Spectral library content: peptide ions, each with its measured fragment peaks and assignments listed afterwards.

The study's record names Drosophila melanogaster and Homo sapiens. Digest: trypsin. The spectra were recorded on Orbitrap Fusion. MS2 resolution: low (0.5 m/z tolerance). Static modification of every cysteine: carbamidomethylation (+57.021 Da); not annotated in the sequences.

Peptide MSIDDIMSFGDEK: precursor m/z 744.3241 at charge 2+
> 813.20 1000 <y7>
> 682.20 839 <y6>
> 1156.36 780 <y10>
> 219.09 597 <b2>
> 201.11 504
> 1041.32 486 <y9>
> 191.09 475 <a2>
> 595.22 419 <y5>
> 344.11 406
> 314.11 397 <b3-H2O>
> 448.15 395 <y4>
> 1157.33 387 <y10 iso1>
> 926.32 350 <y8>
> 814.22 339 <y7 iso1>
> 173.15 334
> 276.19 284 <y2>
> 146.06 231
> 431.14 229 <y4-NH3>
> 683.21 228 <y6 iso1>
> 562.18 217 <b5>
> 1042.33 211 <y9 iso1>
> 544.12 206 <b5-H2O>
> 927.30 184 <y8 iso1>
> 316.14 180
> 258.15 166 <y2-H2O>
> 429.16 163 <b4-H2O>
> 447.13 157 <b4>
> 413.11 154
> 229.09 151
> 778.22 146
> 1269.43 145 <y11>
> 449.15 121 <y4 iso1>
> 147.09 120 <y1>
> 526.18 114
> 891.37 101
> 120.13 95 <immonium F>
> 516.18 95
> 129.14 95
> 391.17 92 <y3>
> 675.12 88 <b6>
> 657.16 87 <b6-H2O>
> 596.22 84 <y5 iso1>
> 545.11 77
> 498.17 74
> 538.15 72
> 1270.39 72 <y11 iso1>
> 1356.50 70 <y12>
> 332.11 69 <b3>
> 130.08 66
> 315.15 64
> 629.26 64
> 185.13 64
> 795.24 63 <y7-H2O>
> 664.28 62 <y6-H2O>
> 1158.30 61
> 647.24 59 <a6>
> 475.16 59
> 183.11 56
> 245.07 55
> 779.24 53
> 430.18 53
> 630.20 52
> 213.16 50
> 457.16 49
Est. probability: 99%

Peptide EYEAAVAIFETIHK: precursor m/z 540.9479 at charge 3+
> 120.12 1000 <immonium F>
> 247.06 613 <b4++>
> 774.27 557 <y6>
> 267.10 496
> 785.33 393
> 958.42 369 <y8>
> 672.26 348
> 573.29 346
> 705.34 336
> 136.11 330 <immonium Y>
> 287.22 266
> 265.09 261 <a2>
> 486.23 260
> 284.15 253 <y2>
> 887.34 238 <y7>
> 129.09 225
> 275.11 218
> 801.28 215
> 295.12 212
> 147.04 209 <y1>
> 645.21 202 <b6-H2O>
> 498.16 200 <y4>
> 201.13 198
> 627.38 196 <y5>
> 706.29 188
> 786.36 183
> 356.11 178
> 601.27 174
> 143.06 172
> 446.14 170
> 600.20 169 <y11++>
> 242.13 169
> 171.06 168
> 317.18 168
> 272.13 168
> 574.23 167
> 775.26 164 <y6 iso1>
> 130.05 160
> 404.07 157 <b3-H2O>
> 266.13 155
> 802.29 146
> 424.12 143 <b8++>
> 673.28 142
> 476.25 142
> 618.11 141
> 373.18 140
> 199.15 137 <y3++>
> 157.06 136
> 185.11 135
> 175.02 133
> 268.10 132
> 479.95 129 <y8++>
> 475.17 127
> 204.14 119
> 664.18 118
> 487.22 117
> 187.08 116
> 442.71 115
> 197.07 108
> 444.18 108 <y7++>
> 564.25 108
> 707.31 107
> 387.84 107 <y6++>
> 830.26 105
Est. probability: 99%

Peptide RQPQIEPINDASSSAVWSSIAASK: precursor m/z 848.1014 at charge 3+
> 752.32 1000 <b6>
> 753.33 526 <b6 iso1>
> 663.29 396 <y7>
> 623.28 395 <b5>
> 948.41 375 <y9>
> 440.21 349
> 850.35 348
> 376.30 308 <y4>
> 596.45 272 <b10++>
> 285.19 259 <b2>
> 962.44 242 <b8>
> 1019.45 233 <y10>
> 949.40 220 <y9 iso1>
> 1020.40 203
> 789.06 199 <b15-H2O++>
> 234.17 182 <y2>
> 631.71 182 <b11++ or y13-H2O++>
> 632.34 178
> 576.27 177 <y6>
> 1106.45 170 <y11>
> 744.64 168
> 675.44 168 <b12++>
> 305.17 158 <y3>
> 425.31 158 <b7++ or y8++>
> 510.32 157 <y10++ or b4>
> 963.40 146 <b8 iso1>
> 159.05 142 <immonium W>
> 244.11 140
> 301.11 140
> 325.20 133
> 937.84 130
> 183.20 130
> 666.45 124 <b12-H2O++>
> 1107.43 120 <y11 iso1>
> 1193.45 119 <y12 or y23++>
> 754.26 116
> 664.32 111 <y7 iso1>
> 230.06 109
> 511.23 109
> 624.29 106 <b5 iso1>
> 441.19 101
> 1038.58 100
> 286.15 99
> 226.13 97
> 343.13 97
> 577.23 97
> 377.21 97 <y4 iso1>
> 1194.49 95
> 1021.34 93
> 934.49 92 <a8>
> 147.15 91 <y1>
> 1076.48 90 <b9>
> 595.29 87 <a5>
> 468.16 87
> 780.37 86
> 489.30 85 <y5>
> 724.34 81 <a6>
> 940.50 80 <b17++>
> 950.34 78
> 618.06 77
> 1121.38 76
> 1119.97 75 <b21++>
> 736.21 75
> 1280.45 73 <y13>
Est. probability: 99%

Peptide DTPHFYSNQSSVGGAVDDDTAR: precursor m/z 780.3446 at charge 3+
> 949.36 1000
> 1062.45 828 <y20++>
> 976.39 551 <y10>
> 1063.43 533
> 399.17 505
> 950.36 491
> 498.17 434
> 692.21 304 <y6>
> 977.38 272 <y10 iso1>
> 892.35 263
> 328.11 257
> 919.26 253 <y9>
> 1161.53 252
> 470.18 249
> 427.10 248
> 257.10 242
> 805.42 217
> 1162.47 213
> 600.35 203
> 791.32 195 <y7>
> 453.07 186
> 771.52 185
> 354.10 184
> 371.16 172
> 661.21 156
> 491.26 152
> 577.22 152 <y5>
> 129.09 150
> 143.09 146
> 356.17 141
> 931.41 140
> 611.23 134
> 382.12 132
> 347.20 131 <y3>
> 248.07 127
> 285.11 125
> 694.81 125
> 792.24 118 <y7 iso1>
> 566.29 115
> 499.18 113
> 545.34 112
> 893.40 111
> 920.25 109 <y9 iso1>
> 147.11 108
> 748.26 107
> 606.34 106
> 283.09 103
> 1075.44 103 <y11>
> 537.19 102
> 761.24 101 <b6>
> 951.32 101
> 806.42 100
> 519.25 96
> 793.44 95
> 649.51 94
> 962.33 94 <b8>
> 546.11 93
> 370.09 92
> 614.85 92
> 599.38 91
> 482.17 91
> 597.29 91
> 175.10 90 <y1>
> 762.20 90
Est. probability: 99%

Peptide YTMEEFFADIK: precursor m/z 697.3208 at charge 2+
> 136.07 1000
> 237.11 758 <a2>
> 998.36 543 <y8>
> 1129.36 492 <y9>
> 192.11 490
> 265.02 339 <b2>
> 869.33 325 <y7>
> 740.31 316 <y6>
> 247.11 302 <b2-H2O>
> 129.10 284 <y1-H2O>
> 260.16 282 <y2>
> 1130.44 264 <y9 iso1>
> 147.03 264 <y1>
> 446.21 230 <y4>
> 593.20 227 <y5>
> 261.06 205
> 120.04 203 <immonium F>
> 233.06 189
> 130.07 181
> 999.34 179 <y8 iso1>
> 870.25 178 <y7 iso1>
> 741.36 156 <y6 iso1>
> 613.23 154
> 159.04 143
> 375.21 142 <y3>
> 334.14 133
> 205.01 132
> 390.06 126
> 481.15 108
> 378.08 107 <b3-H2O>
> 202.01 107
> 185.14 102
> 854.28 100
> 971.43 94
> 157.08 93
> 537.14 89
> 723.32 89 <y6-NH3>
> 230.06 88
> 405.97 87
> 489.22 85
> 1230.52 83 <y10>
> 259.05 82
> 298.13 81
> 506.10 78
> 244.10 76
> 556.24 76 <y9-H2O++>
> 265.87 76
> 658.26 75
> 621.27 75
> 235.18 73
> 262.01 73
> 187.07 72
> 871.07 72
> 175.07 71
> 610.12 71
> 509.12 70
> 594.11 69 <y5 iso1>
> 226.11 68
> 826.46 67
> 391.06 66
> 1231.43 66 <y10 iso1>
> 611.29 66
> 626.37 66
> 508.18 65 <b4-NH3>
Est. probability: 99%